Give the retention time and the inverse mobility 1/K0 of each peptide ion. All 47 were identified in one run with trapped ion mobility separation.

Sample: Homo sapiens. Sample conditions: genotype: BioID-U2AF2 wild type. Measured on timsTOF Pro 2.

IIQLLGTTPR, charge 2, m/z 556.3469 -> 1/K0 0.937, RT 63.0 min
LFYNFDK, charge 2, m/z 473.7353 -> 1/K0 0.826, RT 59.7 min
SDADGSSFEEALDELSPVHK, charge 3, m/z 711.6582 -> 1/K0 0.952, RT 82.5 min
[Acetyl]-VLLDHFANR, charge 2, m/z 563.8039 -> 1/K0 0.925, RT 75.0 min
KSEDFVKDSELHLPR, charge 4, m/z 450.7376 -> 1/K0 0.838, RT 51.1 min
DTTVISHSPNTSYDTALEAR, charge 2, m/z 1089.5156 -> 1/K0 1.271, RT 56.0 min
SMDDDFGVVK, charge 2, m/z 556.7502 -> 1/K0 0.897, RT 55.8 min
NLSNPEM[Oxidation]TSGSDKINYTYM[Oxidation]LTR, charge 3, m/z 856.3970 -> 1/K0 0.984, RT 58.0 min
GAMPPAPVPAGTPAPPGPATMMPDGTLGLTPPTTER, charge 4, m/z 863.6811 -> 1/K0 1.119, RT 89.7 min
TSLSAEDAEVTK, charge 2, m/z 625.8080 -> 1/K0 0.946, RT 39.1 min
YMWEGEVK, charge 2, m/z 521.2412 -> 1/K0 0.884, RT 52.7 min
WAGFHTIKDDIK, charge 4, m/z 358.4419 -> 1/K0 0.775, RT 51.3 min
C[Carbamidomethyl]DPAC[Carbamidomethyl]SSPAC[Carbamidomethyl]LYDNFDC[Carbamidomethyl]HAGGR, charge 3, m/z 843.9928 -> 1/K0 0.985, RT 60.9 min
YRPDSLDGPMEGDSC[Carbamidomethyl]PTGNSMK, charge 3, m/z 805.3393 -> 1/K0 0.943, RT 51.6 min
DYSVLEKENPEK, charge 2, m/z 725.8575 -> 1/K0 1.045, RT 43.9 min
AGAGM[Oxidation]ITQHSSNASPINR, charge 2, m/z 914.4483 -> 1/K0 1.153, RT 31.0 min
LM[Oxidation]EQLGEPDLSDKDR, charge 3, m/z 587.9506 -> 1/K0 0.909, RT 48.0 min
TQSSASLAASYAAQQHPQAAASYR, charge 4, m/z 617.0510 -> 1/K0 0.900, RT 49.1 min
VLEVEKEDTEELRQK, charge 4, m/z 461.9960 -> 1/K0 0.816, RT 40.3 min
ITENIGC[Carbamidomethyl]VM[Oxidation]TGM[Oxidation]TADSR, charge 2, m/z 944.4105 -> 1/K0 1.110, RT 46.9 min
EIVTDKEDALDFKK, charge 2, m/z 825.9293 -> 1/K0 1.098, RT 47.5 min
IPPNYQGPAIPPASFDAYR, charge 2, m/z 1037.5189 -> 1/K0 1.185, RT 74.9 min
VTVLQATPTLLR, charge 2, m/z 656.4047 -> 1/K0 0.975, RT 72.2 min
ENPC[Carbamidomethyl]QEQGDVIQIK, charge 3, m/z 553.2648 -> 1/K0 0.861, RT 51.7 min
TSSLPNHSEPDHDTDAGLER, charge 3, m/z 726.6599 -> 1/K0 0.939, RT 33.7 min
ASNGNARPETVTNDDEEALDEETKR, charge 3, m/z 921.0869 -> 1/K0 1.060, RT 42.4 min
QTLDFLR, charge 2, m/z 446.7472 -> 1/K0 0.840, RT 60.8 min
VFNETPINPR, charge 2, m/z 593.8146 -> 1/K0 0.956, RT 48.8 min
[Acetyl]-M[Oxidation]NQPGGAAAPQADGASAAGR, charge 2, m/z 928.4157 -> 1/K0 1.171, RT 38.9 min
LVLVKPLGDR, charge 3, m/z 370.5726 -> 1/K0 0.778, RT 53.3 min
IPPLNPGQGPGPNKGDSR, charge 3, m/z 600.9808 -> 1/K0 0.881, RT 39.9 min
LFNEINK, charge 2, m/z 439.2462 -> 1/K0 0.814, RT 48.5 min
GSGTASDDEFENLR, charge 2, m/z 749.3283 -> 1/K0 1.012, RT 50.1 min
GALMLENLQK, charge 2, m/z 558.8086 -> 1/K0 0.916, RT 59.5 min
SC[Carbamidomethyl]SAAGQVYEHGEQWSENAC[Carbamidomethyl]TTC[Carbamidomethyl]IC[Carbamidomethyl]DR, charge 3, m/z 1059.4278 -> 1/K0 1.043, RT 58.0 min
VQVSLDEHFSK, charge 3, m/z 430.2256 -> 1/K0 0.790, RT 48.3 min
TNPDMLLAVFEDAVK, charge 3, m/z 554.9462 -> 1/K0 0.871, RT 102.2 min
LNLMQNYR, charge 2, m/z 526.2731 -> 1/K0 0.900, RT 52.6 min
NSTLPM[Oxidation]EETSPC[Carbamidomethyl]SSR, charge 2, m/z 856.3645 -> 1/K0 1.075, RT 35.9 min
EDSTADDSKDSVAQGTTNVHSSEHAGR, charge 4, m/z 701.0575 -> 1/K0 0.938, RT 24.4 min
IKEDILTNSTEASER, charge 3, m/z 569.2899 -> 1/K0 0.862, RT 43.6 min
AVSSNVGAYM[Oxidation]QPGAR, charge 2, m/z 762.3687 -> 1/K0 1.022, RT 36.5 min
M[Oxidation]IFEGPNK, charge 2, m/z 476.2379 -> 1/K0 0.821, RT 38.0 min
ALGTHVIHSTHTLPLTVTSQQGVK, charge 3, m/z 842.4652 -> 1/K0 1.136, RT 52.5 min
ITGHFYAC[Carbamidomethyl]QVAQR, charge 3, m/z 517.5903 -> 1/K0 0.818, RT 40.2 min
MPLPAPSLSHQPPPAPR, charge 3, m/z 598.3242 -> 1/K0 0.966, RT 57.4 min
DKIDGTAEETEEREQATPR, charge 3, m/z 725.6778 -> 1/K0 1.005, RT 34.5 min